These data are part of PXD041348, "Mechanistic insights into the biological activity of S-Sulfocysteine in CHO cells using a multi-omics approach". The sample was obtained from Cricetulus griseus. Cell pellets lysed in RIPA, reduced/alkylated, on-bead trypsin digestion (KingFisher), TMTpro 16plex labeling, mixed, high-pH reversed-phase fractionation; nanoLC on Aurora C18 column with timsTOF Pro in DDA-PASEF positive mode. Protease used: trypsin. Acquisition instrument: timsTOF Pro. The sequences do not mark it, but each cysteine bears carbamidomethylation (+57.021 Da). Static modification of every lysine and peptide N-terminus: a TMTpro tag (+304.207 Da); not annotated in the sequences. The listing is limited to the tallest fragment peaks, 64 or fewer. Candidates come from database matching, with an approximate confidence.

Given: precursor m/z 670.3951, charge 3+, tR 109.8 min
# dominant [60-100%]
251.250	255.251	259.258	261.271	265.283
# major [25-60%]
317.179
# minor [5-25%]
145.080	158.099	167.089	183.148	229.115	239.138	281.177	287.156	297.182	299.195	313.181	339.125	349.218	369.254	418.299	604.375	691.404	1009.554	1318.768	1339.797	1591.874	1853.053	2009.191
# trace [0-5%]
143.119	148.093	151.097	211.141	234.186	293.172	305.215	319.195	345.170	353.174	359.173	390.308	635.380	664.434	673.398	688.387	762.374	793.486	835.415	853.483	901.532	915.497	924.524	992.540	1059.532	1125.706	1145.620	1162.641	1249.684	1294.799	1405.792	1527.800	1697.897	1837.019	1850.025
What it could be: {"IWSPLVSEEGKR": "highly likely"}
Modifications: only the fixed ones
Formula: C79[13C]14H151N19[15N]4O25
Matched intensity: 10%
Fragment ions: [(664.434, "y3"), (793.486, "y4"), (1009.554, "y6"), (1318.768, "y9"), (1405.792, "y10"), (1591.874, "y11"), (418.299, "b1"), (604.375, "b2"), (691.404, "b3"), (901.532, "b5"), (992.540, "y6-17"), (673.398, "b3-18"), (390.308, "a1"), (305.215, "intact tag")]